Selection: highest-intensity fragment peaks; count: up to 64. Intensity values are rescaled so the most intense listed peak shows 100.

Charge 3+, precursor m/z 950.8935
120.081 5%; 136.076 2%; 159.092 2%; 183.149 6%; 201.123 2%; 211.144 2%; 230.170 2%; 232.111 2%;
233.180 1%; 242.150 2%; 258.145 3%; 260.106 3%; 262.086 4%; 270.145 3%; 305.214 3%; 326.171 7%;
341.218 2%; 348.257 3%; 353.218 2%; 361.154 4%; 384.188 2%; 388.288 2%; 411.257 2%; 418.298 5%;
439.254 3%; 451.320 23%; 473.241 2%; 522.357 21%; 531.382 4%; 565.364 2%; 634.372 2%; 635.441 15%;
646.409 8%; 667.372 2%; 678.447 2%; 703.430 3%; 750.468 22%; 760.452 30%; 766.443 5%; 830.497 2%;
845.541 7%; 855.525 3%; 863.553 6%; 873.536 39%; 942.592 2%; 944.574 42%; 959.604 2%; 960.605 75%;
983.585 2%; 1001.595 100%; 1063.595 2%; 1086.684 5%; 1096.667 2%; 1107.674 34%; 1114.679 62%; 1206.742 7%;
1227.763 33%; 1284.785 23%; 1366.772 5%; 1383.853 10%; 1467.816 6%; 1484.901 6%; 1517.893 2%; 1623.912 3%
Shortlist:
#1 [TMTpro]-LIN[Deamidated]GGIAGLIGVTC[Carbamidomethyl]VFPIDLAK[TMTpro], 0.99
PTMs: a TMTpro tag on the N-terminus, deamidation on N3, carbamidomethylation on C14 and a TMTpro tag on K22; Formula: C119[13C]14H222N26[15N]4O35S; Calculated mass: 2849.6586 Da; Matched intensity: 94%; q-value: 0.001; Protein: Mitochondrial glutamate carrier 1 (Slc25a22, A0A0G2K5L2); Position in protein: 12-33; Neutral mass: 2849.659 Da
Assigned peaks: 1001.595 -> b8; 960.605 -> y6; 1114.679 -> b9; 944.574 -> b7; 873.536 -> b6; 1107.674 -> y7; 1227.763 -> b10; 760.452 -> b5; 451.320 -> y1; 1284.785 -> b11; 750.468 -> y4; 522.357 -> y2; 635.441 -> y3; 1383.853 -> b12; 646.409 -> b3; 326.171 -> internal-PID; 845.541 -> y5-H2O; 1206.742 -> y8; 183.149 -> internal-PI-CO; 863.553 -> y5; 1484.901 -> b13; 1467.816 -> y10; 1086.684 -> a9; 120.081 -> imm. F; 418.298 -> b1; 1366.772 -> y9; 531.382 -> b2; 262.086 -> internal-TC[Carbamidomethyl]; 361.154 -> internal-VTC[Carbamidomethyl]; 855.525 -> b6-H2O; 305.214 -> intact tag; 258.145 -> internal-GVT; 703.430 -> b4; 1623.912 -> y12; 260.106 -> internal-C[Carbamidomethyl]V; 439.254 -> internal-PIDL; 211.144 -> internal-PI; 942.592 -> y6-H2O; 983.585 -> b8-H2O; 232.111 -> internal-C[Carbamidomethyl]V-CO; 473.241 -> internal-FPID; 341.218 -> internal-GLIG; 242.150 -> internal-GIA; 201.123 -> internal-VT; 1096.667 -> b9-H2O

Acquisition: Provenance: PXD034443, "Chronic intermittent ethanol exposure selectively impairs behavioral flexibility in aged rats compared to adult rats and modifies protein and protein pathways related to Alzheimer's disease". The sample originates from Rattus norvegicus. Recorded for this sample: material: hippocampus; time: aged (70 weeks old at start); tmt mix: ethanol gavage and water gavage rats; fraction: 22. Enzymatic digestion was performed using trypsin. The mass spectrometer was Q Exactive HF.